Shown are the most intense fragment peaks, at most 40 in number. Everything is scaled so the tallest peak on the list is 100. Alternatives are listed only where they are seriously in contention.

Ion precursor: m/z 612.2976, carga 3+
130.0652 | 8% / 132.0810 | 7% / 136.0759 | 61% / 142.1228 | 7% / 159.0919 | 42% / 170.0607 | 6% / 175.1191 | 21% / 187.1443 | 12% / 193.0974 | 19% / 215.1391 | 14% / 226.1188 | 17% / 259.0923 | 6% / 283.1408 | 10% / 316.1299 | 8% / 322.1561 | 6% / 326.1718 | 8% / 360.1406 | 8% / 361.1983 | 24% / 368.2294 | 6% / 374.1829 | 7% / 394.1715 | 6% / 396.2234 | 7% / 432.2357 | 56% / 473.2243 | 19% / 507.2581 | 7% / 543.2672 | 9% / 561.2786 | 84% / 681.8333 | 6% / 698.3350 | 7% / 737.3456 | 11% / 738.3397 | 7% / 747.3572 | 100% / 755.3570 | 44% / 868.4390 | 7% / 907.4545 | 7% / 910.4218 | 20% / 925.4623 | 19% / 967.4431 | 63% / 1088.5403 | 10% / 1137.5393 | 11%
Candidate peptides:
* ITQ[+0.9840]EPQGLGYWEAWR (0.99)
PTMs: deamidation on Q3; Precursor mass error: +1.3 ppm; Matched intensity: 89%; Cleavages seen: 11 of 14; Measured neutral mass: 1833.871 Da; Residues whose order the peaks leave open: I1-T2, Q3-E4, P5-Q6
Peaks accounted for:
* 136.0759 = immonium Y
* 159.0919 = immonium W
* 175.1191 = y1
* 187.1443 = a2
* 215.1391 = b2
* 226.1188 = PQ internal
* 259.0923 = Q[+0.9840]E internal
* 283.1408 = PQG internal
* 316.1299 = WE internal
* 326.1718 = b3-H2O
* 360.1406 = TQ[+0.9840]E internal
* 361.1983 = y2
* 374.1829 = y5 2+
* 396.2234 = PQGL internal
* 432.2357 = y3
* 473.2243 = b4
* 543.2672 = y4-H2O
* 561.2786 = y4
* 681.8333 = y11 2+
* 698.3350 = b6
* 737.3456 = b7-H2O
* 747.3572 = y5
* 755.3570 = b7
* 868.4390 = b8
* 907.4545 = b9-H2O
* 910.4218 = y6
* 925.4623 = b9
* 967.4431 = y7
* 1137.5393 = y9

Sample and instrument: The specimen is from Homo sapiens. Proteolytic enzyme: trypsin. Fragmentation was carried out by HCD.